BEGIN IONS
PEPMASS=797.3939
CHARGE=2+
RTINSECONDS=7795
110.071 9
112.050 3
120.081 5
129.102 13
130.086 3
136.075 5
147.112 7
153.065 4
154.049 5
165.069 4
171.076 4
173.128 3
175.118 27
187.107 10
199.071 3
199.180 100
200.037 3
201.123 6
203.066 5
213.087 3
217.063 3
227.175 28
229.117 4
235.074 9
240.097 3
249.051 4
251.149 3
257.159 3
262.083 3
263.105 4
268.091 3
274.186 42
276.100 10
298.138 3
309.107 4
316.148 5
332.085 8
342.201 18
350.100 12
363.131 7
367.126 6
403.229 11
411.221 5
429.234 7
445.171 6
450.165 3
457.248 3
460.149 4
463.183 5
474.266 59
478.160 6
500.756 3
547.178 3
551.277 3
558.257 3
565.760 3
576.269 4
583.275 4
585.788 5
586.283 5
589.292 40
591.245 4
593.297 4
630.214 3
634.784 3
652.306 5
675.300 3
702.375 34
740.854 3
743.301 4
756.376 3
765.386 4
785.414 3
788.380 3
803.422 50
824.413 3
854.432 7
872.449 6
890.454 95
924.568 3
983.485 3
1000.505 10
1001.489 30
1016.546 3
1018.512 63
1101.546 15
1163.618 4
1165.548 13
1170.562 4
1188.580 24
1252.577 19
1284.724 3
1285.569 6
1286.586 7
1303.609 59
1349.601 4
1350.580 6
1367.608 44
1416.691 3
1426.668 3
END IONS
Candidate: IIDSM[Oxidation]QSTLDAEVR (0.99)
PTMs: oxidation on M5
Formula: C65H112N18O26S
Mass error: +1.0 ppm
Matched intensity: 81%
Bonds covered: 13 of 13
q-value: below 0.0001
Precursor neutral mass: 1592.773 Da
Order taken from the database: none
Explained peaks:
175.12,y1
199.18,a2
201.12,int. ID-CO
203.07,int. DS
217.06,int. SM[Oxidation]-H2O
227.18,b2
229.12,int. ID
235.07,int. SM[Oxidation]
257.16,y2-NH3
274.19,y2
276.10,int. M[Oxidation]Q
298.14,int. IDS-H2O
316.15,int. IDS
342.20,b3
350.10,int. DSM[Oxidation]
363.13,int. SM[Oxidation]Q
403.23,y3
411.22,b4-H2O
429.23,b4
450.17,int. SM[Oxidation]QS
463.18,int. IDSM[Oxidation]
474.27,y4
478.16,int. DSM[Oxidation]Q
500.76,y9-H2O++
551.28,y10-CH4SO++
558.26,b5-H2O
576.27,b5
583.28,y10++
589.29,y5
675.30,y12-H2O++
702.38,y6
740.85,y13++
765.39,p-CH4SO++
785.41,y7-H2O
788.38,p-H2O++
803.42,y7
872.45,y8-H2O
890.45,y8
1000.51,y9-H2O
1001.49,y9-NH3
1018.51,y9
1101.55,y10-CH4SO
1165.55,y10
1188.58,y11-CH4SO
1252.58,y11
1303.61,y12-CH4SO
1349.60,y12-H2O
1350.58,y12-NH3
1367.61,y12
1416.69,y13-CH4SO

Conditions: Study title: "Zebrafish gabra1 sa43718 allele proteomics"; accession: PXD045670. Sampled organism(s): Danio rerio. Peptides were produced with trypsin as the protease. Mass spectrometer used: Q Exactive.